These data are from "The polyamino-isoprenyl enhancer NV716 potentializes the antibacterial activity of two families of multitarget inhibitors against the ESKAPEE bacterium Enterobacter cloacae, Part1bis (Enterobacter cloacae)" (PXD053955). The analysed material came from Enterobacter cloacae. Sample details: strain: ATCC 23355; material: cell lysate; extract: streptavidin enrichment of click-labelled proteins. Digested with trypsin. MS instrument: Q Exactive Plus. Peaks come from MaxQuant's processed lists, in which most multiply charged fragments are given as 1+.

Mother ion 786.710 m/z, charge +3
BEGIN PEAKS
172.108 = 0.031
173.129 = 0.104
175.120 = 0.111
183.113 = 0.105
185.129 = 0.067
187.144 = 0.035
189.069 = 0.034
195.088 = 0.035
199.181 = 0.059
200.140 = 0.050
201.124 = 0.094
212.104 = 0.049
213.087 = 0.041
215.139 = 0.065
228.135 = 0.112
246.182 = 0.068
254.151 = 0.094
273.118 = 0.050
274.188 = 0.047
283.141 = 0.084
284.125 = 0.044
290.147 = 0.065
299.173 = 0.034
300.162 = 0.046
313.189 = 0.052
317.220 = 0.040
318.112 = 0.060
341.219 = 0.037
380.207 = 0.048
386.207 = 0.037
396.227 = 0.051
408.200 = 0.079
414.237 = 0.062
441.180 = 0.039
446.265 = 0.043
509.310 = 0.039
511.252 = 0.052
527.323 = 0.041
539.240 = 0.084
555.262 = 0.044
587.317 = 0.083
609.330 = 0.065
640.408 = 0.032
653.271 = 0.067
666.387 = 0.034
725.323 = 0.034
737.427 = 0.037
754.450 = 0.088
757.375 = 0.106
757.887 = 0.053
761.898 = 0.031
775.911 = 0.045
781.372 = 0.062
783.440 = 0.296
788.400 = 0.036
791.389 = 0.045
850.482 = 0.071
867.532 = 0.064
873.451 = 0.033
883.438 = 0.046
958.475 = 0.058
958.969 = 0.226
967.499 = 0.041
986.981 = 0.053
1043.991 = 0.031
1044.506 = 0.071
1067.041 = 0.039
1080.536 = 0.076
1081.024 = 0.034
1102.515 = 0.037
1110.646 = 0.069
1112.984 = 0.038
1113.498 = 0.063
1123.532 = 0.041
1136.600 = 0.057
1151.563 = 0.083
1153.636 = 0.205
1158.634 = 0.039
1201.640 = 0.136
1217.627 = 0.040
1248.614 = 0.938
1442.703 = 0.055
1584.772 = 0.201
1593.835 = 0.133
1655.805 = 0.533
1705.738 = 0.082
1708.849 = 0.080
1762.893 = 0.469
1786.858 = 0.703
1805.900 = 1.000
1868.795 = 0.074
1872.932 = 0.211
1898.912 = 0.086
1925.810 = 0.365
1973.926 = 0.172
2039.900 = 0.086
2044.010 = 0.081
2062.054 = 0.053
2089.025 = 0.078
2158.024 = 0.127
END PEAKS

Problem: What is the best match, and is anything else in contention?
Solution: LSANWMAAAGHPGEDAGLYEAVK (confidence 99%)

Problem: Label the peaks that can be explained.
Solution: a(2) 173.13; b(2)-H2O 183.11; b(2) 201.12; y(2) 246.18; b(3)-H2O 254.15; internal PGE 284.13; y(3) 317.22; b(4) 386.21; y(4) 446.27; b(5)-NH3 555.26; y(5) 609.33; y(15)²⁺ 757.38; y(8) 850.48; y(19)²⁺ 986.98; y(20)²⁺ 1043.99; y(11) 1151.56; y(12) 1248.61; y(14) 1442.70; y(16) 1584.77; y(17) 1655.81; y(18) 1786.86; y(21) 2158.02

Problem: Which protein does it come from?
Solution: Phosphoribosylformylglycinamidine synthase (purL, A0AAW6NS04), residues 736 to 758.